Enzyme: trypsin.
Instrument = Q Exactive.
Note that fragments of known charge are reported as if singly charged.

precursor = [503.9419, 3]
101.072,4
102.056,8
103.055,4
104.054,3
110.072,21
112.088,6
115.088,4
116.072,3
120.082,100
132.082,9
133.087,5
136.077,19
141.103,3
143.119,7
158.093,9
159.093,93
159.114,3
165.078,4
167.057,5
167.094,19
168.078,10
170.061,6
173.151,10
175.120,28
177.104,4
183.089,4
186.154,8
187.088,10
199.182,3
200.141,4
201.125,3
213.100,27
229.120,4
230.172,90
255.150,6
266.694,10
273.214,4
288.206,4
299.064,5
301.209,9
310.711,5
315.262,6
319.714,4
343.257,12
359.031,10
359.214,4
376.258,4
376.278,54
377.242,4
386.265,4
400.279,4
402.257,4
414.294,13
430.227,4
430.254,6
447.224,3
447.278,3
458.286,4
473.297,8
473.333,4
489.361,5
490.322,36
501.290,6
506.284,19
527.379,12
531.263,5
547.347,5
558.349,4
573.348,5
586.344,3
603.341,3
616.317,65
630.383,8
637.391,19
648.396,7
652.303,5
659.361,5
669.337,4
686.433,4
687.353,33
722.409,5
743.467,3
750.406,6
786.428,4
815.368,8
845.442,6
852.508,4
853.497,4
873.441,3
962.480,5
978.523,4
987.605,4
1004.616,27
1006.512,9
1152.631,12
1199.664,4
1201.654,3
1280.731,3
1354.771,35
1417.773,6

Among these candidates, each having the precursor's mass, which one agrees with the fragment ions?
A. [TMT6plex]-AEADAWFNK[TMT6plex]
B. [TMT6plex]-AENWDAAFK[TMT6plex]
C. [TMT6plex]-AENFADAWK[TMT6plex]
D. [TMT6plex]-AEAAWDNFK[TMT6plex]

Answer A: [TMT6plex]-AEADAWFNK[TMT6plex].

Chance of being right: 0.99
Identified fragments:
mz,ion
376.278,y(1)
490.322,y(2)
637.391,y(3)
301.209,b(1)
430.254,b(2)
501.290,b(3)
616.317,b(4)
687.353,b(5)
873.441,b(6)
273.214,a(1)
402.257,a(2)
473.297,a(3)
659.361,a(5)
845.442,a(6)
102.056,imm E
120.082,imm F
159.093,imm W
230.172,whole tag